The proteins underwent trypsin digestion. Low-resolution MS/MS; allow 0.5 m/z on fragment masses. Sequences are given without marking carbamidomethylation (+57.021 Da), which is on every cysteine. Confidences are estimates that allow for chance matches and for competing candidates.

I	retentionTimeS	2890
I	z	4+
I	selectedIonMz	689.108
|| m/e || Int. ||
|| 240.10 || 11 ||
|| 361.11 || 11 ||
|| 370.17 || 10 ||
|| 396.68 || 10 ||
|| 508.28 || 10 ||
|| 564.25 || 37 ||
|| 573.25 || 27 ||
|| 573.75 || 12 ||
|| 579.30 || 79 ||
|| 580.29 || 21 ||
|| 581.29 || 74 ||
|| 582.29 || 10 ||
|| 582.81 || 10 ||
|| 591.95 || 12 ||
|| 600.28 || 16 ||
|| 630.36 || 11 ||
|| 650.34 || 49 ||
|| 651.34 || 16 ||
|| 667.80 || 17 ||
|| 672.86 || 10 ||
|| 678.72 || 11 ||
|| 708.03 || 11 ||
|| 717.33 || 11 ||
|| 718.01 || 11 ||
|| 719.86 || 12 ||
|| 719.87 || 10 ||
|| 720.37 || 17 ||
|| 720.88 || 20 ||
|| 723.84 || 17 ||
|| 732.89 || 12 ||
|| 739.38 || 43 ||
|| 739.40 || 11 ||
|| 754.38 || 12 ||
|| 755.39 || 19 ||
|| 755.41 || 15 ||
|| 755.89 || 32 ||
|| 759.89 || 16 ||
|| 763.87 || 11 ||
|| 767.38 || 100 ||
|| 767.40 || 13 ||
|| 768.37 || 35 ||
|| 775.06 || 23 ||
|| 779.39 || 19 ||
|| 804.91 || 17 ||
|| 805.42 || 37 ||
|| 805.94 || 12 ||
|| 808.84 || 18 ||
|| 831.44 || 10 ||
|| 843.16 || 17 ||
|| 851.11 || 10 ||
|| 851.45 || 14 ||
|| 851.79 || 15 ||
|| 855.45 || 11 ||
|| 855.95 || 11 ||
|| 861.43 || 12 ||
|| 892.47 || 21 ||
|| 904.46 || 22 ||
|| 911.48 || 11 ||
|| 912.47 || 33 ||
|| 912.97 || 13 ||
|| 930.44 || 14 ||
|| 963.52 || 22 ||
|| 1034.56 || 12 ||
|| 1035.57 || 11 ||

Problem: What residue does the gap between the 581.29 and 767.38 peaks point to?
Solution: A residue mass of 186.08, that of tryptophan (W), matches the observed gap of 186.09.

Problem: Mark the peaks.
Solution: 579.30: y5 | 650.34: y6 | 779.39: y7 | 892.47: y8 | 963.52: y9 | 1034.56: y10 | 719.86: y13²⁺ | 755.89: y14²⁺ | 805.42: y15²⁺ | 855.95: y16²⁺ | 912.97: y17²⁺ | 581.29: b7 | 767.38: b8 | 930.44: b9 | 573.25: b11²⁺ | 851.45: b16-H2O²⁺ | 580.29: y5 13C | 582.29: b7 13C | 651.34: y6 13C

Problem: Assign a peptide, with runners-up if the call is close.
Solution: GRPAAAGWYNTVAFEKAALEAGLYAR (prob. 99%)

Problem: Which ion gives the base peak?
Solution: That peak, m/z 767.38, is b8: the first 8 residues (GRPAAAGW), charge 1+.

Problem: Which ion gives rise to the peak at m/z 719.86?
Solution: m/z 719.86 is y13²⁺: the last 13 residues (FEKAALEAGLYAR), charge 2+.

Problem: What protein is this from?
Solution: Trans-2-enoyl-CoA reductase (TER, Q5EU90), residues 223 to 248.